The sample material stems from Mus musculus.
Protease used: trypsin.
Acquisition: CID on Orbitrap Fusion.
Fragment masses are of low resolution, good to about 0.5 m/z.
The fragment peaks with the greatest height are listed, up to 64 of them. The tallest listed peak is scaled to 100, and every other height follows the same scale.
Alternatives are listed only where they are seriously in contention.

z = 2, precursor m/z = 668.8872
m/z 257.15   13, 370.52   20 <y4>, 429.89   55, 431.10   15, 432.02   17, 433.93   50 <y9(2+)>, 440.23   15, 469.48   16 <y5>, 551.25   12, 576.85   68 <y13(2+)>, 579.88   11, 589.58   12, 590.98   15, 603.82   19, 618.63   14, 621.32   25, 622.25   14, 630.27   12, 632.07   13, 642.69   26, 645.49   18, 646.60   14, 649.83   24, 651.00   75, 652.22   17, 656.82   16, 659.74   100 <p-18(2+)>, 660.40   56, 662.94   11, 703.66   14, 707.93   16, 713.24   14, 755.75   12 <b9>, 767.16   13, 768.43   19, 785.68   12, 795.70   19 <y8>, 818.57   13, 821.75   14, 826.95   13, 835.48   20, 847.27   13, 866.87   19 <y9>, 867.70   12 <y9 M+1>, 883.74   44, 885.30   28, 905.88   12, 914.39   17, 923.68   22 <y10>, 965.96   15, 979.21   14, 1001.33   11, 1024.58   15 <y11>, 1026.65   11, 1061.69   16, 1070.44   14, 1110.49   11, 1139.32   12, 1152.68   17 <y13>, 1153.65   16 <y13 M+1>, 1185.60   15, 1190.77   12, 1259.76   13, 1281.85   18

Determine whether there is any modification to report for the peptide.
Yes: a heavy SILAC label on K15.

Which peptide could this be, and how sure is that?
- AIAGTGANVIVTGGK(+8.01) (very strong, 99%)